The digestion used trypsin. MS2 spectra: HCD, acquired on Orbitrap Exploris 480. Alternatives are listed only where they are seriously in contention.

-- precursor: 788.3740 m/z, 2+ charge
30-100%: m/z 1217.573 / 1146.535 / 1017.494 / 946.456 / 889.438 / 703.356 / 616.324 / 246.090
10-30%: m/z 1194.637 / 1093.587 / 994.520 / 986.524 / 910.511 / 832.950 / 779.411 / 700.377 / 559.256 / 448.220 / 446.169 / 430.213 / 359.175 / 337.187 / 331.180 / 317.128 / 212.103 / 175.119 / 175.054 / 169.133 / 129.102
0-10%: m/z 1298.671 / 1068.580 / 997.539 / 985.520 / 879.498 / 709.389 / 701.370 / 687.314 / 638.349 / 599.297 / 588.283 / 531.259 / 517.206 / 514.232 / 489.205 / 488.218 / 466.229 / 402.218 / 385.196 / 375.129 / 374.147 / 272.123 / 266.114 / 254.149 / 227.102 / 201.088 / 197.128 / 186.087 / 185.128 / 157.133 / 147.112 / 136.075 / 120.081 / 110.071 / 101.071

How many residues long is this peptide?
Peptide length = 15 residues.

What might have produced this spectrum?
1. ACAIAEAGWSPMNVR (near certain)

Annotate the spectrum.
ion	m/z
AI-CO internal	157.133
b2	175.054
y1	175.119
AI internal	185.128
AE internal	201.088
b3	246.090
AEA internal	272.123
a4	331.180
b4	359.175
a5	402.218
b5	430.213
a6	531.259
b6	559.256
y5-NH3	599.297
y5	616.324
b8	687.314
y6	703.356
y7	889.438
y8	946.456
y9	1017.494
y10	1146.535
y11	1217.573

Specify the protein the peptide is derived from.
beta-N-acetylhexosaminidase (Amuc_2019, B2UP58), residues 455 to 469.

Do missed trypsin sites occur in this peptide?
It has none.

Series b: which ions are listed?
b2, b3, b4, b5, b6 and b8.

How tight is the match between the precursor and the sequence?
Error in ppm: +0.1 (calculated m/z 788.3740).